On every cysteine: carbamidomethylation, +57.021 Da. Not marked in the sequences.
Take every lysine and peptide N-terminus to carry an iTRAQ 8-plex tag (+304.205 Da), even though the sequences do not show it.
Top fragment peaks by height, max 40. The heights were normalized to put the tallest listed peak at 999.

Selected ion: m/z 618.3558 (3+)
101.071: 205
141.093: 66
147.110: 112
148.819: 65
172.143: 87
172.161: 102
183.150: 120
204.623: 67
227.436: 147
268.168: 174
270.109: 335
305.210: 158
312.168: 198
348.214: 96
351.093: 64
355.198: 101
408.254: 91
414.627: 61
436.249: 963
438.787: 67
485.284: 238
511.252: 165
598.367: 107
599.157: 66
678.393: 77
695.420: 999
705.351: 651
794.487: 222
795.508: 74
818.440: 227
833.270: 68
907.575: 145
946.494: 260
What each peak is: y5 = 485.284; y6 = 598.367; y7 = 695.420; y7++ = 348.214; y8 = 794.487; y9 = 907.575; b1 = 436.249; b4 = 705.351; b5 = 818.440; b6 = 946.494; y3-NH3 = 312.168; y7-NH3 = 678.393; a1 = 408.254; internal PIG = 268.168; internal PGD = 270.109; internal PGDIQ = 511.252; immonium Q = 101.071; tag ion = 305.210
Peptide matches: {"MPGDIQLVPIGVGPR": "99%"}
PTMs: only the fixed ones
Chemical formula: C76[13C]7H141N22[15N]O22S
Precursor error: -4.9 ppm
Cleavages seen: 8 of 14
Precursor neutral mass: 1852.046 Da
Stretches of unproven order: P2-D4, G11-R15

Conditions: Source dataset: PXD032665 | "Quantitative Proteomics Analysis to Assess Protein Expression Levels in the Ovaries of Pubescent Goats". The analysed material came from Capra hircus. The sample: strain: Anhui white goat; material: ovary; itraq mix: prepubertal and pubertal ovaries. Protein digestion was performed with trypsin. Tandem mass spectra were obtained on Q Exactive HF.